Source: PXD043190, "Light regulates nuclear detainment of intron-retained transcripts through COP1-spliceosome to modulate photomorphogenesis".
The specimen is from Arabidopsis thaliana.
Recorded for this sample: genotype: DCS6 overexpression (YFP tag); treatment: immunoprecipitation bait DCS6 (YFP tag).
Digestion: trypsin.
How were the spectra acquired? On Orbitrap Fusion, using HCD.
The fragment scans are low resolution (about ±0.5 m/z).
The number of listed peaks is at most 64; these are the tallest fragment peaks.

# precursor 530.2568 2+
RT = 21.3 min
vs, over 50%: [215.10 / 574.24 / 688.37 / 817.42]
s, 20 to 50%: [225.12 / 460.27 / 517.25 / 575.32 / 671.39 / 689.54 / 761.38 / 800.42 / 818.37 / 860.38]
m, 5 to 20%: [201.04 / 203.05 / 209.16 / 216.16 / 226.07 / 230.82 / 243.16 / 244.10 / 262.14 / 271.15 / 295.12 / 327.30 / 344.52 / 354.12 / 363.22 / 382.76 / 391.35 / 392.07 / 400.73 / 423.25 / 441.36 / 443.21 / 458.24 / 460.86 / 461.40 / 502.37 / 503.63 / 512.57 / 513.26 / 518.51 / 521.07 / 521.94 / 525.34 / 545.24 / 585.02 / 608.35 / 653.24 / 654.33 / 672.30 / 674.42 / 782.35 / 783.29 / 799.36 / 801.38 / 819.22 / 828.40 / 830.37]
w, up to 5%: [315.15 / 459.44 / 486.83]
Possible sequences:
#1 EIENGGPTSR, 99%
Backbone bonds with an ion: 7 of 9 | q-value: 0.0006 | Order not fixed by the main ion series: E1-I2, S9-R10
Interpreted peaks:
y(2)+ +SR	262.14
y(3)+ +T	363.22
y(4)+ +P	460.27
y(5)+ +G	517.25
y(6)+ +G	574.24
y(7)+ +N	688.37
y(8)+ +E	817.42
b(2)+ +EI	243.16
y(4)-NH3+	443.21
y(8)-H2O+	799.36
b(2)-H2O+	225.12
b(3)-H2O+	354.12
b(5)-H2O+	525.34
a(2)+	215.10
a(4)+	458.24
y(6)+ isotope	575.32
y(7)+ isotope	689.54
y(8)+ isotope	818.37